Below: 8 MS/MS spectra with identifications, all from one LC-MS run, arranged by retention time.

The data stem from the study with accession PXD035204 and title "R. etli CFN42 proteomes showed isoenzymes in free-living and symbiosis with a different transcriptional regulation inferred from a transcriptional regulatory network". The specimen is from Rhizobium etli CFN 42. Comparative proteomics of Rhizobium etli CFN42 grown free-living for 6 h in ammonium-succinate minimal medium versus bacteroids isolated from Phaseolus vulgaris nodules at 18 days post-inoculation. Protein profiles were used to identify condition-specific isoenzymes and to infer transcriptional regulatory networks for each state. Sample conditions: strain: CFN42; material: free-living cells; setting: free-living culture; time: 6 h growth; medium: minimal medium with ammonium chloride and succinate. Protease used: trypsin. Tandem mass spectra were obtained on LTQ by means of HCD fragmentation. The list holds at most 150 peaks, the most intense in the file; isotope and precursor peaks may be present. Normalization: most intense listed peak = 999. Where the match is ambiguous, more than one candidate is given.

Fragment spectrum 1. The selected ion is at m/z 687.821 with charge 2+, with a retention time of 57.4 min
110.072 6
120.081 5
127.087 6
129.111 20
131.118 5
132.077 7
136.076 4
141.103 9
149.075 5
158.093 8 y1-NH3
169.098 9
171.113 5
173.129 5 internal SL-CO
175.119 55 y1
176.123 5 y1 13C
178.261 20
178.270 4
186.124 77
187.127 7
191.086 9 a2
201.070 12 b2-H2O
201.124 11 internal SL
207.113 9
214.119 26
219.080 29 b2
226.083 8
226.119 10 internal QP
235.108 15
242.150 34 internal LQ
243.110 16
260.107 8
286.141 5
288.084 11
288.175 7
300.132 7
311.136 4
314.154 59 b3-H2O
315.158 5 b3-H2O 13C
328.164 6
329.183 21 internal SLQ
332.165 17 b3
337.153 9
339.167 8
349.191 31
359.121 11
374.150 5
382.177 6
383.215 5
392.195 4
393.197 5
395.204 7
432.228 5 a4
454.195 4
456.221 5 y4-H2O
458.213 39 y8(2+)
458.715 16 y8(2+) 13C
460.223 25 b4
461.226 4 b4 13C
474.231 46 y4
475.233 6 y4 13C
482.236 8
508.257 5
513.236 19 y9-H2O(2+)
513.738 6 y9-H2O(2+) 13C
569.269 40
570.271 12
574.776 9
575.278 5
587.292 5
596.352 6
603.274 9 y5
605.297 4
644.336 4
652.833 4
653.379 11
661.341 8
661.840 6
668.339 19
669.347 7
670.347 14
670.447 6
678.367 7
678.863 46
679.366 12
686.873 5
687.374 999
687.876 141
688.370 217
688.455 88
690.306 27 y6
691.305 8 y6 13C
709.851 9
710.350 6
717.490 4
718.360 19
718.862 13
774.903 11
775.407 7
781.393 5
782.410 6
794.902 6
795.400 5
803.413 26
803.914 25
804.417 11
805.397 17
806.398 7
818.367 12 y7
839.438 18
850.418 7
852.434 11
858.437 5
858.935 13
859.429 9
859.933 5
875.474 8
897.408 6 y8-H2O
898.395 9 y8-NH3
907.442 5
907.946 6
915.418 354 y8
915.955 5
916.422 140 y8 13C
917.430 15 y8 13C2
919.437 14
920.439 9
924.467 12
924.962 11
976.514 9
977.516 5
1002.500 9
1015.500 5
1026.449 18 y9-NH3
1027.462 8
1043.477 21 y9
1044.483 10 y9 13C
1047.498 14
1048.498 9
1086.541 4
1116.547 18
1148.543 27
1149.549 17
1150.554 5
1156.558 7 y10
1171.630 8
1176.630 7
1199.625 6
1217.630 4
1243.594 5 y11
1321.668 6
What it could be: {"MSLQPQSEPSDR": "very strong"}
Calculated mass: 1373.6245 Da
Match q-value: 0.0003
From protein: Transcriptional regulator protein (RHE_CH00909, Q2KBR6)
Neutral mass: 1373.627 Da

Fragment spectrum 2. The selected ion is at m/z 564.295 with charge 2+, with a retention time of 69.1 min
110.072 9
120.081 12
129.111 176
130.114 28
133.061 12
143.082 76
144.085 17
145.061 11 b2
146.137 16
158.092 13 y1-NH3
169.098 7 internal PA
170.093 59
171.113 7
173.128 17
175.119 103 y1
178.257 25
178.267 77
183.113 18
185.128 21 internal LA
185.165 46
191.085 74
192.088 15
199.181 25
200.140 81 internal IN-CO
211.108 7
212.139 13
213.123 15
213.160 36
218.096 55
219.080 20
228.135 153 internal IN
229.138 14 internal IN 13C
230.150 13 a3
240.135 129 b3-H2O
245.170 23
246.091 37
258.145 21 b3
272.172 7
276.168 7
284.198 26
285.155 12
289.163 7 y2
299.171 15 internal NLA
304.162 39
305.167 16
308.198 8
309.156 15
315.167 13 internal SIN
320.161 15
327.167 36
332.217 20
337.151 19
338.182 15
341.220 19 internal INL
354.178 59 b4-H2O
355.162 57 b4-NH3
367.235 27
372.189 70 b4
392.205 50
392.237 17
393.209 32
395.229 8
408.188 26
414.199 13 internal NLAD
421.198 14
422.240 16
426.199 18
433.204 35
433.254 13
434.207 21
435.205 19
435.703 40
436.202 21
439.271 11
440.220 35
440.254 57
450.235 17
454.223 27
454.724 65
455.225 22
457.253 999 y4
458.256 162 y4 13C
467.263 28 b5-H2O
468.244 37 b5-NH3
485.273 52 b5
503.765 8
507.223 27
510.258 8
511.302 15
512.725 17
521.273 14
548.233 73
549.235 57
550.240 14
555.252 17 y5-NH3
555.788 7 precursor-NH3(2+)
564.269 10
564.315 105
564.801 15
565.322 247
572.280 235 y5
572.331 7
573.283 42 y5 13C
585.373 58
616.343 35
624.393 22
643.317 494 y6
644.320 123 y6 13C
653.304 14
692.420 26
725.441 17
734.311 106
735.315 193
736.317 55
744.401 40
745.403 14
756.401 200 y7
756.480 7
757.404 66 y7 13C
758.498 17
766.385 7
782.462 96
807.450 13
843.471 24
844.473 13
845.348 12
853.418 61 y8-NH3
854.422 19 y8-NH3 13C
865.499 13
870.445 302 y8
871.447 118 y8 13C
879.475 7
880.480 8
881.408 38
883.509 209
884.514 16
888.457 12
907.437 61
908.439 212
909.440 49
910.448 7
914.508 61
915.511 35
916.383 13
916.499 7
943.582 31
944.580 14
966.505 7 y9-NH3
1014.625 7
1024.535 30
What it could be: {"GSINLADPANR": "very strong"}
Calculated mass: 1126.5731 Da
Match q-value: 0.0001
From protein: Probable hydroxyacid dehydrogenase protein (RHE_CH00179, Q2KDT2)
Neutral mass: 1126.575 Da

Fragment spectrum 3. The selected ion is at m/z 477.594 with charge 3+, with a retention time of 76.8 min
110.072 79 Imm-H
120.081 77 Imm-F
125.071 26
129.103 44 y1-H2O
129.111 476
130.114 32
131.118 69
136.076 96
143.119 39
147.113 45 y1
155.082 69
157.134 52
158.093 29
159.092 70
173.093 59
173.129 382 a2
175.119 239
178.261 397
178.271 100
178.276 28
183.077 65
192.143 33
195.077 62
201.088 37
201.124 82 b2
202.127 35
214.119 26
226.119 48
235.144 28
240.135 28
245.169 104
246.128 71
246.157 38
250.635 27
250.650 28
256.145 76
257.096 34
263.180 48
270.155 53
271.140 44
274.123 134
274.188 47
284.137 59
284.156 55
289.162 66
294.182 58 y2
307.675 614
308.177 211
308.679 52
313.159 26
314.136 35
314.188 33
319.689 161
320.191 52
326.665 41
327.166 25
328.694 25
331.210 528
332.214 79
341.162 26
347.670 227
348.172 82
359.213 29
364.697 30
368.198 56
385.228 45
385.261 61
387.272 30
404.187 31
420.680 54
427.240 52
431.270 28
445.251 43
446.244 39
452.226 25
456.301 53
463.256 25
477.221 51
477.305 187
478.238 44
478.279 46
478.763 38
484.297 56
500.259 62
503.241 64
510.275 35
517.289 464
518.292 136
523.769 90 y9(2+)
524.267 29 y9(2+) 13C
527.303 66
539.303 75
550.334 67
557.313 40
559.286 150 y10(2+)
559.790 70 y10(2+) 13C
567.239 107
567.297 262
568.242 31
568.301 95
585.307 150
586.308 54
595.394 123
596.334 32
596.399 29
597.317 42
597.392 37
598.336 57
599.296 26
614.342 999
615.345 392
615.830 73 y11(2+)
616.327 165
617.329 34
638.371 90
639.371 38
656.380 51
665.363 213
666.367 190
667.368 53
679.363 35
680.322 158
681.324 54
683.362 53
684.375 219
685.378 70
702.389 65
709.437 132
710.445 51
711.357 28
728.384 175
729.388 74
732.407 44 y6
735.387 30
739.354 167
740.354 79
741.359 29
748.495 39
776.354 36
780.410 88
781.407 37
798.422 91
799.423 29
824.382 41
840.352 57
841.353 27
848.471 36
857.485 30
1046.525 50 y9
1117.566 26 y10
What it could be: {"SIIAGEQHSTIFK": "strong"}
Calculated mass: 1429.7565 Da
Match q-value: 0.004
From protein: Xylose ABC transporter, substrate-binding protein (chvE, Q2K5F5)
Neutral mass: 1429.760 Da

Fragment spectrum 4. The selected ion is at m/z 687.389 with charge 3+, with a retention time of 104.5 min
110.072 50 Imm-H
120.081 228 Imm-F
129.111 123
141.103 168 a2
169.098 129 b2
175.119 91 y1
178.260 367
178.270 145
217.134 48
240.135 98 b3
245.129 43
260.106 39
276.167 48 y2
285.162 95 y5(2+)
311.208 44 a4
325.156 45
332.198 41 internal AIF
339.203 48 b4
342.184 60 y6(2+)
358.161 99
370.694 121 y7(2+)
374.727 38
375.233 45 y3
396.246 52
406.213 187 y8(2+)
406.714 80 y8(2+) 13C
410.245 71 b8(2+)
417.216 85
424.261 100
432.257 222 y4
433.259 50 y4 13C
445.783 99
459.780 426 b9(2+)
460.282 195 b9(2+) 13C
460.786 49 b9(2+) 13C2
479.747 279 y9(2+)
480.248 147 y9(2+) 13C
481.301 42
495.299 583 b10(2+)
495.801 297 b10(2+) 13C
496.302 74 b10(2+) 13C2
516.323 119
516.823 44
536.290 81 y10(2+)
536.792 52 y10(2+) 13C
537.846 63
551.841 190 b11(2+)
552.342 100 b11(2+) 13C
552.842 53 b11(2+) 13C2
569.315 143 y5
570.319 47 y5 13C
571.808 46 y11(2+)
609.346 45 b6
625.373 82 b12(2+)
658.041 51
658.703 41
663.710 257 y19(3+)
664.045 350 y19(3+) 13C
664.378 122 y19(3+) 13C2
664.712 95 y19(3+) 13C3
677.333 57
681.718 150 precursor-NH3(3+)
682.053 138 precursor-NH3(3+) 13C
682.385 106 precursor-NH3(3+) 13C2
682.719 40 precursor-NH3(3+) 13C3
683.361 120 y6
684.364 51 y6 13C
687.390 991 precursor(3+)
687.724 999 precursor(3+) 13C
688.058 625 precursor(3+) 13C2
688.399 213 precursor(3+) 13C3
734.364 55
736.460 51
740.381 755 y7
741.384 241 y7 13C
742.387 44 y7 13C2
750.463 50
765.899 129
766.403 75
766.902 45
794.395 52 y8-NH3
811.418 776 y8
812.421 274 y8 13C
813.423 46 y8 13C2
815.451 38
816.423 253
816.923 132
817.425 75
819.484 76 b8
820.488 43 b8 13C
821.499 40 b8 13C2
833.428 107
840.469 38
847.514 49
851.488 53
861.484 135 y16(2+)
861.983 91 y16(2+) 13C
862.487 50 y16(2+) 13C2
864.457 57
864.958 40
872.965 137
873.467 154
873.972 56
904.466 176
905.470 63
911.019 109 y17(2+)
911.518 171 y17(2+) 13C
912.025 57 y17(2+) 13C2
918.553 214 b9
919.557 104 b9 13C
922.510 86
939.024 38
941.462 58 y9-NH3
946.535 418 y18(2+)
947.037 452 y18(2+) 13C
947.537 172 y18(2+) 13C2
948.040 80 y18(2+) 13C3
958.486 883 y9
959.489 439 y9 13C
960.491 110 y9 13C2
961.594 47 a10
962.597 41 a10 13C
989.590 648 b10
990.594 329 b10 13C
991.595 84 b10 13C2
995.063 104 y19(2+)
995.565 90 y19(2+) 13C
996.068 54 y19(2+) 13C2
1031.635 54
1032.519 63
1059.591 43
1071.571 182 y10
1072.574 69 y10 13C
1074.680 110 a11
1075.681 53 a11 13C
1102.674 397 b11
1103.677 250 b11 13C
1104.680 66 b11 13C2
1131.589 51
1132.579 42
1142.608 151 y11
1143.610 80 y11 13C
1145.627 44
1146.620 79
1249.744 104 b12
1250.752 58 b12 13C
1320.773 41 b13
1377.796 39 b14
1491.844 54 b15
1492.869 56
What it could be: {"APAVNRPLVAIFAGNHGVTR": "very strong"}
Calculated mass: 2059.1439 Da
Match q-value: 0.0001
From protein: Nicotinate-nucleotide--dimethylbenzimidazole phosphoribosyltransferase (cobT, Q2K7G6)
Neutral mass: 2059.145 Da

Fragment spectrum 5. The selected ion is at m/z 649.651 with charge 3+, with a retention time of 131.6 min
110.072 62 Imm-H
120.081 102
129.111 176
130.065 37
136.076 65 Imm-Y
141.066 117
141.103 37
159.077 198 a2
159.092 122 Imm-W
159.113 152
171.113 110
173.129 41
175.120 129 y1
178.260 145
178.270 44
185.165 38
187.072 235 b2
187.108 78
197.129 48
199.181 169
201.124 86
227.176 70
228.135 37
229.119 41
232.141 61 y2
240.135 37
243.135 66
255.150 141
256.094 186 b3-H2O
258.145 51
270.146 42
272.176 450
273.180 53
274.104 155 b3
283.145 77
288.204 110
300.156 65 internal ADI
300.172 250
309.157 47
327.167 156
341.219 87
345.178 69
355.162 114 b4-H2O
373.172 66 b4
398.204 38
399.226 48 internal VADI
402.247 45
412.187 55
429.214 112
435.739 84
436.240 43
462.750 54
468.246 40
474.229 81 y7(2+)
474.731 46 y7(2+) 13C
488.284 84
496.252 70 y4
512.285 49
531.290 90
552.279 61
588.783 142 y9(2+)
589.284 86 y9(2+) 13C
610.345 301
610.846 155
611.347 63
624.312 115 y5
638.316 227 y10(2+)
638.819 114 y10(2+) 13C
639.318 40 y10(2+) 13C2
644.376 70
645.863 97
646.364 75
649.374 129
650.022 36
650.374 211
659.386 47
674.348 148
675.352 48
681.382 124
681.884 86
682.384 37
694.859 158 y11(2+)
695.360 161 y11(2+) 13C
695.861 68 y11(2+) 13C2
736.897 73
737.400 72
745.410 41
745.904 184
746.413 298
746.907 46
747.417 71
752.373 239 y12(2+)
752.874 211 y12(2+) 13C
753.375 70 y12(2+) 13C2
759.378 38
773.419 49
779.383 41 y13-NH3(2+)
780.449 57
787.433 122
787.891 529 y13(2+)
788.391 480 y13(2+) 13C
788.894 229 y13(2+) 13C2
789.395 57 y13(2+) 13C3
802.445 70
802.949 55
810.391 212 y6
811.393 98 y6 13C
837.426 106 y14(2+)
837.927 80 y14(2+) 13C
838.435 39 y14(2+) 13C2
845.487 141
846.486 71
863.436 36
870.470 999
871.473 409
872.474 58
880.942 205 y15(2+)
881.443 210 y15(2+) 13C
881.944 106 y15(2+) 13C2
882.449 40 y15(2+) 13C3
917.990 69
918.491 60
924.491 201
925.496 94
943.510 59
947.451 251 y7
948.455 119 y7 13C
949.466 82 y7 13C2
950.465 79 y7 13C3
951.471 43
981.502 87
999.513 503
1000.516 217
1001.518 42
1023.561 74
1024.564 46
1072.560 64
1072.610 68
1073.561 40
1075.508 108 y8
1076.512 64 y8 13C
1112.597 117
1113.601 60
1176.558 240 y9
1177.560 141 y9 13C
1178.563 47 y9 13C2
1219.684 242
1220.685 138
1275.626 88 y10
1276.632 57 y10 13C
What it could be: {"GESVADIVTQHWQTYGR": "very strong"}
Calculated mass: 1945.9282 Da
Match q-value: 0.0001
From protein: phosphoglucomutase (alpha-D-glucose-1,6-bisphosphate-dependent) (pgm, Q2K484)
Neutral mass: 1945.931 Da
Apparently also in the isolation window: IGSSLEAAPVVHIADAELR (3+), giving 171.113 -> b2, 258.145 -> b3, 288.204 -> y2, 345.178 -> b4, 488.284 -> y4, 674.348 -> y6, 787.433 -> y7, 924.491 -> y8, 925.496 -> b10, 1023.561 -> y9, 1024.564 -> b11, 1219.684 -> y11

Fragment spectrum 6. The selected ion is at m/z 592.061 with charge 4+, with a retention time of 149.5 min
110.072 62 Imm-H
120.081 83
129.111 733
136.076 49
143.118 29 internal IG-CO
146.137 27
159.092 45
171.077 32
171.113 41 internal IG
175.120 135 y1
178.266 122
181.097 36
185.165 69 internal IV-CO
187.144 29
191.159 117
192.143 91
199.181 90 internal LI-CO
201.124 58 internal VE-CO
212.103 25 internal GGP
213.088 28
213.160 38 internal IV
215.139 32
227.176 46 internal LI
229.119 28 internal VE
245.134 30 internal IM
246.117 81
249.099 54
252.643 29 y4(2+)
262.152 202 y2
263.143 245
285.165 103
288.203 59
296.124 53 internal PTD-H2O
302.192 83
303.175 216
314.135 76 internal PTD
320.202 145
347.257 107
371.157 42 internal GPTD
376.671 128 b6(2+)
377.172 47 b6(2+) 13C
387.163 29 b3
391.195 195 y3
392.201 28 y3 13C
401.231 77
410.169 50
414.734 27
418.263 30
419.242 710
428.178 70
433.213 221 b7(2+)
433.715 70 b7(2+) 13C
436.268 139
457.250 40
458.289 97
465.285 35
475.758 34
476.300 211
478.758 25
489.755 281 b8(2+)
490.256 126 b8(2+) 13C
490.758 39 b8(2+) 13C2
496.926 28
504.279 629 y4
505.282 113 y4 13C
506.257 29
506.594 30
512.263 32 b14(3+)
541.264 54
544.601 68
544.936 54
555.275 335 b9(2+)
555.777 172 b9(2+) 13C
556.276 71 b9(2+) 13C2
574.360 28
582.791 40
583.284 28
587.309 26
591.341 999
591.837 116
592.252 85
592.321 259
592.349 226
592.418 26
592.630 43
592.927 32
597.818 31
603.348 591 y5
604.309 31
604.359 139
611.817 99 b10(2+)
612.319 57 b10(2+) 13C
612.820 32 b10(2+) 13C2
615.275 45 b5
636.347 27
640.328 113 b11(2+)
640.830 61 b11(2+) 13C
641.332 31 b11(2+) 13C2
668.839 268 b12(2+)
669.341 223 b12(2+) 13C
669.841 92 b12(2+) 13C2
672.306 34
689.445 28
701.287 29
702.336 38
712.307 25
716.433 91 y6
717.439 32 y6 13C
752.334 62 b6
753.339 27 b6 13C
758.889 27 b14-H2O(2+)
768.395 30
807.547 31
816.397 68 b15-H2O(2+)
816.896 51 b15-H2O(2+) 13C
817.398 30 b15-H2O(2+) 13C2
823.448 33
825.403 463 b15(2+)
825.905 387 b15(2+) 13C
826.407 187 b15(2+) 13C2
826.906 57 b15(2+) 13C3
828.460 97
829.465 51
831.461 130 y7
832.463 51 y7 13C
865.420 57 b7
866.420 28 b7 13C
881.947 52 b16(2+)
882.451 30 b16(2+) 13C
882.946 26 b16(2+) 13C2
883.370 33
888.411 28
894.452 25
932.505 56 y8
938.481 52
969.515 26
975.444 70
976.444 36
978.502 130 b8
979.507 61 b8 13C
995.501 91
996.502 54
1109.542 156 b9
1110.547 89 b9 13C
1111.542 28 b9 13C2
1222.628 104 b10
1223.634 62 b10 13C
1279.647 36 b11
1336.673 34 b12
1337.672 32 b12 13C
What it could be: {"RDDVEHLIMIGGPTDIVIESR": "very strong"}
Calculated mass: 2364.2107 Da
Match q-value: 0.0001
From protein: Hypothetical conserved protein (RHE_CH02327, Q2K7S9)
Neutral mass: 2364.215 Da

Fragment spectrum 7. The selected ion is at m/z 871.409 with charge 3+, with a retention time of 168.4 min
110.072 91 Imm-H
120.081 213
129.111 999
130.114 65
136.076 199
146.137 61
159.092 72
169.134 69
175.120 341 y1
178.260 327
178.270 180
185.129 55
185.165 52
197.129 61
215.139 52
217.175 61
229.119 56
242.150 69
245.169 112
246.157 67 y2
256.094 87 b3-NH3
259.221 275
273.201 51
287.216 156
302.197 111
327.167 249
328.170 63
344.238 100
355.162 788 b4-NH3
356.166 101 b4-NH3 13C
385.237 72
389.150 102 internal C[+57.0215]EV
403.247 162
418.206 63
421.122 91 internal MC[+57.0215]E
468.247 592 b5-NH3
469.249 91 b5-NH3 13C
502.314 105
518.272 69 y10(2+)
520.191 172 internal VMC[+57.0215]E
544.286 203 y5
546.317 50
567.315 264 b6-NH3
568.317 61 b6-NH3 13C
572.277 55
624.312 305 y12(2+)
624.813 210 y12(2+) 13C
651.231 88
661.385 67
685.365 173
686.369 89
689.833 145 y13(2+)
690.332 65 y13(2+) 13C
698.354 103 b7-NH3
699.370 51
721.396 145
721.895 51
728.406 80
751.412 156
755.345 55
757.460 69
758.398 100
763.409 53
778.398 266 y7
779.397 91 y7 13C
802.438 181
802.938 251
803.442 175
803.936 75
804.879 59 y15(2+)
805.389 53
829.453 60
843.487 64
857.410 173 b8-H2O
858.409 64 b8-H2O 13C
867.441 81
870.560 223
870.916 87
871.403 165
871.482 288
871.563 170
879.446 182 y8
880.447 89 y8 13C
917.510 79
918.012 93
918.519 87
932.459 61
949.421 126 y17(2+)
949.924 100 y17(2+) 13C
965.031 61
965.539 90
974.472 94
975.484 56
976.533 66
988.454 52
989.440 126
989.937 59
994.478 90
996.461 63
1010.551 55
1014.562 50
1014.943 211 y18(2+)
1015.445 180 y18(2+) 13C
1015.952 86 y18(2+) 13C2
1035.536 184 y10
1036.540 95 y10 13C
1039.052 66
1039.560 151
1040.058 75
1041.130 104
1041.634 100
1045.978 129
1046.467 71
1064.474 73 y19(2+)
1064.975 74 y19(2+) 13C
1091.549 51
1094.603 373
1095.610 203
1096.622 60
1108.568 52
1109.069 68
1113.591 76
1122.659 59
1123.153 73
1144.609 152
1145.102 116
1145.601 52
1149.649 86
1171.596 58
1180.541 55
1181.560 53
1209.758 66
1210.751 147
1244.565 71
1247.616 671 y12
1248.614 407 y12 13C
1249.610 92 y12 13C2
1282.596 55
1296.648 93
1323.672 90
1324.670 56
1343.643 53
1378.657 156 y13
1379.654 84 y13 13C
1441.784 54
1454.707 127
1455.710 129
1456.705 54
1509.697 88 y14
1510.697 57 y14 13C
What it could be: {"TNGVLVMC[+57.0215]EVMMPDGVTPHPSNAR": "very strong"}
Calculated mass: 2611.2015 Da
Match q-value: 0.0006
From protein: Glutamine synthetase (glnII, Q2K5L6)
Neutral mass: 2611.205 Da

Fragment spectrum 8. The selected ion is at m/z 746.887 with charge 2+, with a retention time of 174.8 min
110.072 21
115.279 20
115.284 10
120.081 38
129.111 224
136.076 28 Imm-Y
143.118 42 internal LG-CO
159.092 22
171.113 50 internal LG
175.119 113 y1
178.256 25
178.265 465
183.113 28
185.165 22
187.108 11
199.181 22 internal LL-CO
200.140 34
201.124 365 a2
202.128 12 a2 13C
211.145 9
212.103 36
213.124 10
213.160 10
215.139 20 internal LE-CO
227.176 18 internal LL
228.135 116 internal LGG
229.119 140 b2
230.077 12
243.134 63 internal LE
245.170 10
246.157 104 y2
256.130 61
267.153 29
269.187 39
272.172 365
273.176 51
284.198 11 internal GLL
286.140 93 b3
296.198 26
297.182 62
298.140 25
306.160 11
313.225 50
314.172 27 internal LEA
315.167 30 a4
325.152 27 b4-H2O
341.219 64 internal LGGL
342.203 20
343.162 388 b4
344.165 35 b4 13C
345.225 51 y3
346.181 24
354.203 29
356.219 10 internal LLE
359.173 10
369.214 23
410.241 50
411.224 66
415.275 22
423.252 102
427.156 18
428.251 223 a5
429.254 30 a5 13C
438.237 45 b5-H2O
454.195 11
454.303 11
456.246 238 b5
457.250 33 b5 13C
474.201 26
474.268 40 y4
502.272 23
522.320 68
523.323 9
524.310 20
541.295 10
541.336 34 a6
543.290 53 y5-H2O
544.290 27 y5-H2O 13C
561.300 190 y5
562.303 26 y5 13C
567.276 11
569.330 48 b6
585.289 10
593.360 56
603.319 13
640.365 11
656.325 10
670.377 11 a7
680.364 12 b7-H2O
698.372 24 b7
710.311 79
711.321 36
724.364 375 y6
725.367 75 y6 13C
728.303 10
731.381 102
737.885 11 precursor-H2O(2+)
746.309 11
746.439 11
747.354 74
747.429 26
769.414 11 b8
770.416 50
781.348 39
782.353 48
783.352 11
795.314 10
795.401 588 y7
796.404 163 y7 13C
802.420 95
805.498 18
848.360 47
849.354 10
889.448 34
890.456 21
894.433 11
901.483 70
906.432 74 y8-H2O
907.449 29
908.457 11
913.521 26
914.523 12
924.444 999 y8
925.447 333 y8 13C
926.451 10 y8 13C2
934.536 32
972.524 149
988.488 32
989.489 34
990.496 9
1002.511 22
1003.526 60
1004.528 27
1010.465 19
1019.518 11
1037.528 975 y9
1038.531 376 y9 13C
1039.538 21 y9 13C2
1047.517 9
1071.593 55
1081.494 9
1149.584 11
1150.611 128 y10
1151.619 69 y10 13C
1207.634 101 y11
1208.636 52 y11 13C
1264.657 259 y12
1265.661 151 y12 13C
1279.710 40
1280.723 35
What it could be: {"DLGGLLEAYSEVAR": "very strong"}
Calculated mass: 1491.7569 Da
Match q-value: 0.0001
From protein: Phosphoribosylaminoimidazole-succinocarboxamide synthase (purC-1, A0AAN1BFX8)
Neutral mass: 1491.759 Da